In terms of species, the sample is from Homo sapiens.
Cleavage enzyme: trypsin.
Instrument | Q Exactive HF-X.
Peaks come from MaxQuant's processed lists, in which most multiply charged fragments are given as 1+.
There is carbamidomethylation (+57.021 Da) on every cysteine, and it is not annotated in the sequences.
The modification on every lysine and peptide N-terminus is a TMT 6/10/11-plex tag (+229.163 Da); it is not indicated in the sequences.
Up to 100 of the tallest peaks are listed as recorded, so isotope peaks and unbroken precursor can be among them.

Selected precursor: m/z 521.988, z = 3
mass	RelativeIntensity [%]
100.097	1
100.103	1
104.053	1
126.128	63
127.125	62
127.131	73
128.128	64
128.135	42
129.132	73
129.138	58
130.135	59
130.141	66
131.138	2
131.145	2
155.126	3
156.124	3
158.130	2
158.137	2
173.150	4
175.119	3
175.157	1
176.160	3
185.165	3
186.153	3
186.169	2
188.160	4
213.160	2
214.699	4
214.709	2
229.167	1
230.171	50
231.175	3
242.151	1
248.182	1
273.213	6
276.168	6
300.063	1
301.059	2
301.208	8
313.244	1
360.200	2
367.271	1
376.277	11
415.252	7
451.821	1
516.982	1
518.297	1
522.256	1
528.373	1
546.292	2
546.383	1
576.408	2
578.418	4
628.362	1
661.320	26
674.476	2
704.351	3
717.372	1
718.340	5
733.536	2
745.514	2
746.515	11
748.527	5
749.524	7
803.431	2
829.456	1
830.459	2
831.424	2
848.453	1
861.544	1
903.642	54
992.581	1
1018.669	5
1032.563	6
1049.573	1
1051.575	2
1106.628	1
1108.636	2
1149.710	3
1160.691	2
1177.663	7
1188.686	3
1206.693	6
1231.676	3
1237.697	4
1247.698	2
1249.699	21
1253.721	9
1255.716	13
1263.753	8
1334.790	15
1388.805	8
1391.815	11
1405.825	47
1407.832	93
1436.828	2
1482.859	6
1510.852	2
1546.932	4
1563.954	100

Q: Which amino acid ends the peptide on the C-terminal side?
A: Lysine (K)

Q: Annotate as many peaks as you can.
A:
  104.053 M immonium
  126.128 reporter ion
  127.125 reporter ion
  127.131 reporter ion
  128.128 reporter ion
  128.135 reporter ion
  129.132 reporter ion
  129.138 reporter ion
  130.135 reporter ion
  130.141 reporter ion
  131.138 reporter ion
  131.145 reporter ion
  230.171 cleaved tag
  231.175 cleaved tag 13C
  273.213 a1
  301.208 b1
  367.271 y2^2
  376.277 y1
  415.252 b2
  518.297 a3
  528.373 internal GLK
  546.292 b3
  661.320 b4
  718.340 b5
  733.536 y2
  803.431 a6
  831.424 b6
  903.642 y4
  1018.669 y5
  1149.710 y6
  1160.691 a7
  1188.686 b7
  1263.753 y7
  1563.954 precursor

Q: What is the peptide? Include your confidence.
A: ANMDGLKK (almost certain, 99%)

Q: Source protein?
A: Signal recognition particle 14 kDa protein (SRP14, P37108), residues 89 to 96.

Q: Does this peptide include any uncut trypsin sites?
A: The chain stayed uncut after K7, which makes 1.